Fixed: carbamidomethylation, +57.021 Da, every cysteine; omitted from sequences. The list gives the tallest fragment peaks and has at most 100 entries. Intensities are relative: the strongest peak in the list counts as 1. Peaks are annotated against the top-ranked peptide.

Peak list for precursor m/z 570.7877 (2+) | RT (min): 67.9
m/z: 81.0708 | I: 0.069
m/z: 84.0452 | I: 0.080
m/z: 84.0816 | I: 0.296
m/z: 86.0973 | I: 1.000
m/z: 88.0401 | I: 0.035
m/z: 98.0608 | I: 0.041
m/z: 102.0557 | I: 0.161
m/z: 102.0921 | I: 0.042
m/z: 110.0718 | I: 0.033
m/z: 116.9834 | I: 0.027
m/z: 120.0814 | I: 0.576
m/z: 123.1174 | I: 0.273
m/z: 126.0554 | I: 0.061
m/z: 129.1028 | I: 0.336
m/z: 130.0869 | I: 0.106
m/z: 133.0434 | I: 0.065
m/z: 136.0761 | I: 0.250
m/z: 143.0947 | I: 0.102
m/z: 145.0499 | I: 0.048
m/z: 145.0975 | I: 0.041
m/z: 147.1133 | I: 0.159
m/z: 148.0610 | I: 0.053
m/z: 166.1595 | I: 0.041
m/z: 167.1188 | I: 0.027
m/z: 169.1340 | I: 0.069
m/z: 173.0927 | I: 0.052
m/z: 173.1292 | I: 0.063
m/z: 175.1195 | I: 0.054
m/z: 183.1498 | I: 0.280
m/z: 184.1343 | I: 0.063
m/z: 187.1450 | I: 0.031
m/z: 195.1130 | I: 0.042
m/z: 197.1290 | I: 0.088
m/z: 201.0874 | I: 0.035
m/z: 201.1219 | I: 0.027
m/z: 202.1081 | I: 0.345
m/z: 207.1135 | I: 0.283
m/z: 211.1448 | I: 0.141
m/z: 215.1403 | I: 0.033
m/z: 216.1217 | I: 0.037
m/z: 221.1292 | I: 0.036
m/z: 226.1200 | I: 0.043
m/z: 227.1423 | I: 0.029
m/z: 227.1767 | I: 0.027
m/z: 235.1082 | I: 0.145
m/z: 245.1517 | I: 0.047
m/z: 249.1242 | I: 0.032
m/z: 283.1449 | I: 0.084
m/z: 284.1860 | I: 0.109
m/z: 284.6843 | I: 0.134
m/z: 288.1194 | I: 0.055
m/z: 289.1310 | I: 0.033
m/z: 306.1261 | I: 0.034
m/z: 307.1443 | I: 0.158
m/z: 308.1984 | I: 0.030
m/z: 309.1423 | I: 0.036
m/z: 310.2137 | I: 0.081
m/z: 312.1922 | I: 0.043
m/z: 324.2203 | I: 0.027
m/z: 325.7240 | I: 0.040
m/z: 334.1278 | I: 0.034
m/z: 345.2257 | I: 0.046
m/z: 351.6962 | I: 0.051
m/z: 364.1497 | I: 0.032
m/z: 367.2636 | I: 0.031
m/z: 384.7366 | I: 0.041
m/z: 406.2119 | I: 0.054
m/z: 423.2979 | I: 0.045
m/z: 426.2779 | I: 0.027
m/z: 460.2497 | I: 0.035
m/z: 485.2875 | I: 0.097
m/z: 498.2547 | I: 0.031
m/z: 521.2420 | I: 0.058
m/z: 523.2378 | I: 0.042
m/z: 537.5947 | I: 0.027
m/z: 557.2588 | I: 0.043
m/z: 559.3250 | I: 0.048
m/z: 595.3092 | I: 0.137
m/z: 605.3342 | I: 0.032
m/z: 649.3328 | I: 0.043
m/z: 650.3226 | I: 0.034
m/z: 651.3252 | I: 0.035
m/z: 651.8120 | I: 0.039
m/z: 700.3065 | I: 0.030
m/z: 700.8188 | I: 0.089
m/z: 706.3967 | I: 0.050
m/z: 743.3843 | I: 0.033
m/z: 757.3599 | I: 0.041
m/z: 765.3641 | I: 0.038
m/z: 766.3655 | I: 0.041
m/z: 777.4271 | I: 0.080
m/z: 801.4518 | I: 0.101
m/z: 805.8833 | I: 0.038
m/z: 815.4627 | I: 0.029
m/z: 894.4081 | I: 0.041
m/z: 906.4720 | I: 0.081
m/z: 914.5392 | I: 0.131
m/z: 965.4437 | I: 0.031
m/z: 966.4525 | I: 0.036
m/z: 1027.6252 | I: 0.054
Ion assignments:
175.1195 y1+
345.2257 y3+
460.2497 y4+
559.3250 y5+
706.3967 y6+
777.4271 y7+
906.4720 y8+
235.1082 b2+
364.1497 b3+
966.4525 b9+
207.1135 a2+
84.0452 immonium E-H2O
88.0401 immonium D
102.0557 immonium E
120.0814 immonium F
Candidate: SFEAFVDAVR
ID confidence: 99%
Theoretical neutral mass: 1139.5611 Da | Error: -0.2 ppm | Share of listed intensity explained: 20% | Bond coverage: 7 of 9 | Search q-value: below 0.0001 | Organism: Ectocarpus siliculosus | Precursor neutral mass: 1139.561 Da | Order not fixed by the main ion series: S1-F2, A8-V9

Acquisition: Species: Ectocarpus siliculosus. Experimental condition: strain: Ec32; material: histones from isolated nuclei; extract: acid-extracted histones, SDS-PAGE gel band, protease digest. Proteins were cut into peptides with trypsin. Mass spectrometer Q Exactive HF-X, fragmentation HCD.